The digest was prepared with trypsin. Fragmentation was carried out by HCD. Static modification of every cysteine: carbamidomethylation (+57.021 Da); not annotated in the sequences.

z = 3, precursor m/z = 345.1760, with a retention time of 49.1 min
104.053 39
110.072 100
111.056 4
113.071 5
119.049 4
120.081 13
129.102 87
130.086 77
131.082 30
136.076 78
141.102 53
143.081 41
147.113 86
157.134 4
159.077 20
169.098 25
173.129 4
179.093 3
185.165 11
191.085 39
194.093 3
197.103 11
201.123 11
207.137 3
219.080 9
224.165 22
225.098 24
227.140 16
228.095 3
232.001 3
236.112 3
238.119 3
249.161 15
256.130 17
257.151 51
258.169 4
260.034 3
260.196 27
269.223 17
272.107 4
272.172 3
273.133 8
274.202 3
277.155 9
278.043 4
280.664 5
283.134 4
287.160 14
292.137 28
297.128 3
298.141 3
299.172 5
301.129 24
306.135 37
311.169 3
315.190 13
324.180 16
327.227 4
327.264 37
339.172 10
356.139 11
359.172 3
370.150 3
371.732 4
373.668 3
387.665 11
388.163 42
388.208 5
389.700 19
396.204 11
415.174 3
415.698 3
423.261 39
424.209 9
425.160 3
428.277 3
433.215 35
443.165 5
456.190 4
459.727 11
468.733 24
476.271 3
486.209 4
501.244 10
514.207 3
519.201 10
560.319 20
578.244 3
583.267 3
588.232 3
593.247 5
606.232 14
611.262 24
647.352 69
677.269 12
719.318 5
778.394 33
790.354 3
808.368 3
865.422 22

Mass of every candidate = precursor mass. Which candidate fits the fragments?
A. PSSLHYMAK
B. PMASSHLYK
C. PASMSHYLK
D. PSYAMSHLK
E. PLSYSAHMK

The answer is PASMSHYLK, option C. The number of matched b and y ions is 2 for A, 9 for B, 17 for C, 4 for D and 2 for E.

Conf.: 99%
Assignments: 110.072 -> H immonium; 129.102 -> y1-H2O; 147.113 -> y1; 136.076 -> Y immonium; 130.086 -> y1-NH3; 647.352 -> y5; 141.102 -> a2; 388.163 -> int. SHY; 104.053 -> M immonium; 423.261 -> y3; 191.085 -> int. SM-CO; 306.135 -> b6^2+; 433.215 -> y7^2+; 778.394 -> y6; 131.082 -> int. AS-CO; 260.196 -> y2; 169.098 -> b2; 225.098 -> int. SH; 611.262 -> b6; 468.733 -> y8^2+; 301.129 -> int. HY; 865.422 -> y7; 159.077 -> int. AS; 560.319 -> y4; 389.700 -> y6^2+; 256.130 -> b3; 324.180 -> y5^2+; 249.161 -> int. YL-CO; 197.103 -> int. SH-CO; 356.139 -> int. MSH; 459.727 -> y8-H2O^2+; 387.665 -> b7^2+; 519.201 -> int. MSHY; 339.172 -> precursor-H2O^3+; 501.244 -> int. SHYL; 219.080 -> int. SM; 424.209 -> y7-H2O^2+; 277.155 -> int. YL; 273.133 -> int. HY-CO; 593.247 -> b6-H2O; 280.664 -> y4^2+; 456.190 -> b5-H2O; 238.119 -> b3-H2O; 583.267 -> a6; 297.128 -> b6-H2O^2+; 370.150 -> int. SHY-H2O